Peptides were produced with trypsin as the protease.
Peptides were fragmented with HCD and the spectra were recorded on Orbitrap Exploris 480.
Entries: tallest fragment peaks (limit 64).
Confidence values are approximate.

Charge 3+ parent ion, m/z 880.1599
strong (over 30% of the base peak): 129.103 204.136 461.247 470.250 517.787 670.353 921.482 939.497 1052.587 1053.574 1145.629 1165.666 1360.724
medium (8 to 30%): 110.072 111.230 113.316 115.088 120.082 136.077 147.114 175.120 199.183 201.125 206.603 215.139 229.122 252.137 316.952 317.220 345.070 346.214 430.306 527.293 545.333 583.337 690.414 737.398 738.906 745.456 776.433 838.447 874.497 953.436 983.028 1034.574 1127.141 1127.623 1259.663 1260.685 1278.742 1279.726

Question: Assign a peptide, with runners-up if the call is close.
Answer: RGLDIDPATILITNGSQQSLDLLGK
Reliability: secure, 99%
Alternative assignments: none close

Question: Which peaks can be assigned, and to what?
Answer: 129.103 y(1)-H2O | 147.114 y(1) | 201.125 internal SL | 204.136 y(2) | 215.139 internal TI | 229.122 internal LD | 317.220 y(3) | 430.306 y(4) | 461.247 b(9)-H2O++ | 470.250 b(9)++ | 517.787 b(10)-H2O++ | 545.333 y(5) | 583.337 b(11)++ | 670.353 b(6) | 690.414 b(13)++ | 737.398 y(14)++ | 738.906 b(14)-NH3++ | 745.456 y(7) | 838.447 b(8) | 921.482 b(9)-H2O | 939.497 b(9) | 1034.574 b(10)-H2O | 1052.587 b(10) | 1127.623 y(11)-H2O | 1145.629 y(11) | 1165.666 b(11) | 1259.663 y(12) | 1278.742 b(12) | 1360.724 y(13)